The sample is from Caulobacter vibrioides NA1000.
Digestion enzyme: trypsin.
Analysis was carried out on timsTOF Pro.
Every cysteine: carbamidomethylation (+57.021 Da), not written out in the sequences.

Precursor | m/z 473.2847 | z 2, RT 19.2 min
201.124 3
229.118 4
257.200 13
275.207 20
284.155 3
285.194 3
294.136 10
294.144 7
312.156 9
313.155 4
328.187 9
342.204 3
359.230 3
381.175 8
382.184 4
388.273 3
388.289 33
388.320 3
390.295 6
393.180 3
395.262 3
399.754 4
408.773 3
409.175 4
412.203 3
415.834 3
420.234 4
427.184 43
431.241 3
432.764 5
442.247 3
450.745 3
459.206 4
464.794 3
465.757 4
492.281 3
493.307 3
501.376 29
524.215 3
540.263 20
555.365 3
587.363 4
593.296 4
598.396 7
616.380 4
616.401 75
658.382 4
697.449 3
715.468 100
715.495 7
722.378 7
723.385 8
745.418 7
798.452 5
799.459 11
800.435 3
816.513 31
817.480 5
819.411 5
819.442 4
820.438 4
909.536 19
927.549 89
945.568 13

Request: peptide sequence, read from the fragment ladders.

Precursor m/z = 473.2847, charge = 2+, neutral mass = 944.555 Da.

Take water plus a proton (19.018) as the start and read the y series from the C-terminus:
y2 275.207: +256.189 = a gap consistent with K + K
y3 388.289: +113.082 = L/I
y4 501.376: +113.087 = L/I
y5 616.401: +115.025 = D
y6 715.468: +99.067 = V
y7 816.513: +101.045 = T
End of the y ladder to MH+: 129.05 = E

Putting the steps together: ETVDLL{256.189}. This is not a full sequence. Mass does not tell L from I, so L stands for either.

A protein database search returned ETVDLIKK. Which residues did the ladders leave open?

- KK: calculated 256.190, observed 256.189
Whole peptide: calculated 944.554 Da, measured 944.555.

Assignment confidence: 99%
Interpreted peaks: 275.207 = y2, 388.289 = y3, 501.376 = y4, 616.401 = y5, 715.468 = y6, 816.513 = y7, 799.459 = b7, 598.396 = y5-18, 697.449 = y6-18, 399.754 = y7-18^2, 312.156 = b3-18, 427.184 = b4-18, 540.263 = b5-18, 201.124 = internal-TV, 229.118 = internal-DL, 328.187 = internal-VDL